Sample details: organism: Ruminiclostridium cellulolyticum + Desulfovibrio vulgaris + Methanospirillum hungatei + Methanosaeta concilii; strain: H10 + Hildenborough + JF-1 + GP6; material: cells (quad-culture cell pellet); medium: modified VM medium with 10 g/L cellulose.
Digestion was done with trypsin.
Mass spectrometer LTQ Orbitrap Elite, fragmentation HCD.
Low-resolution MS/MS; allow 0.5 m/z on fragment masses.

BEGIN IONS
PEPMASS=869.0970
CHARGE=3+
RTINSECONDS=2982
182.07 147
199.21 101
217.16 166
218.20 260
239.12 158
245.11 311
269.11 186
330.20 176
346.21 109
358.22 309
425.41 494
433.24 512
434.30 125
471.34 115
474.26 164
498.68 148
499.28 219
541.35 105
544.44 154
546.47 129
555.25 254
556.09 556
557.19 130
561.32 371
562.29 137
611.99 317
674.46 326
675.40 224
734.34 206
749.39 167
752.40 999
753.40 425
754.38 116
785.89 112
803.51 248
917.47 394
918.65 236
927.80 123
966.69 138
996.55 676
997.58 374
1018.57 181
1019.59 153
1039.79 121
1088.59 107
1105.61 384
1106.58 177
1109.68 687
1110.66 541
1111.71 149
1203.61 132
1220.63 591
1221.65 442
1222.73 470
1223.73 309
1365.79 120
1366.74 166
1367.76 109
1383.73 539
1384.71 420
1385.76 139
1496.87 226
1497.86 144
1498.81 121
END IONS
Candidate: THTSEPVPFIIYDSTNEIQSQAK
Estimated confidence: very high
Not ruled out: -
Error: -0.6 ppm
Share of listed intensity explained: 73%
Backbone bonds with an ion: 16 of 22
Protein's organism: Ruminiclostridium cellulolyticum
Annotation: 752.40 [b7+], 1109.68 [b10+], 996.55 [b9+], 1220.63 [y11+], 1110.66 [b10+ isotope], 1383.73 [y12+], 433.24 [y4+], 425.41 [b8++], 1222.73 [b11+], 1221.65 [y11+ isotope], 753.40 [b7+ isotope], 1384.71 [y12+ isotope], 917.47 [y8+], 1105.61 [y10+], 997.58 [b9+ isotope], 561.32 [y5+], 674.46 [y6+], 611.99 [b11++], 1223.73 [b11+ isotope], 218.20 [y2+], 555.25 [b10++], 803.51 [y7+], 918.65 [y8+ isotope], 1496.87 [y13+], 734.34 [b7-H2O+], 1018.57 [y9+], 1106.58 [y10+ isotope], 217.16 [y4++], 239.12 [b2+], 1497.86 [y13+ isotope], 966.69 [b17++], 562.29 [y5+ isotope], 1203.61 [y11-NH3+], 434.30 [y4+ isotope], 927.80 [y16++], 346.21 [y3+], 1088.59 [y10-NH3+]